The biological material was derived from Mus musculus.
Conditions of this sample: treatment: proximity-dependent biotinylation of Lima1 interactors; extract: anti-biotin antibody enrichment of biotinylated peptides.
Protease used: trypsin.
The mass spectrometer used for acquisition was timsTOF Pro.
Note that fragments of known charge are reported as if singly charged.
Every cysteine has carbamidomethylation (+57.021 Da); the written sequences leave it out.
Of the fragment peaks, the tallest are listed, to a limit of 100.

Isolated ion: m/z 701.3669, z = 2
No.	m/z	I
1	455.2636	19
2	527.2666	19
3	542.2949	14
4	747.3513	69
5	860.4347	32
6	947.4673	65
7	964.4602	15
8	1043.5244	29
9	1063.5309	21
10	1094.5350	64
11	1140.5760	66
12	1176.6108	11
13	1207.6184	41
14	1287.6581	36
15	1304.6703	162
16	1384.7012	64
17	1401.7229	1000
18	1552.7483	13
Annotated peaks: y4 527.27, y6 747.35, y7 860.43, y8 947.47, y9 1094.54, y10 1207.62, y11 1304.67, b4 455.26, b5 542.29, b10 1140.58, precursor 1401.72
Candidate: PPLFSLGYHQSR (99%)
Calculated monoisotopic mass: 1400.7201 Da
Error: -0.6 ppm
Explained intensity: 89%
Bonds covered: 8 of 11
From protein: Neutral alpha-glucosidase AB (Ganab, Q8BHN3)
Species: Mus musculus
Residues the ladder does not order: G7-Y8, H9-Q10, S11-R12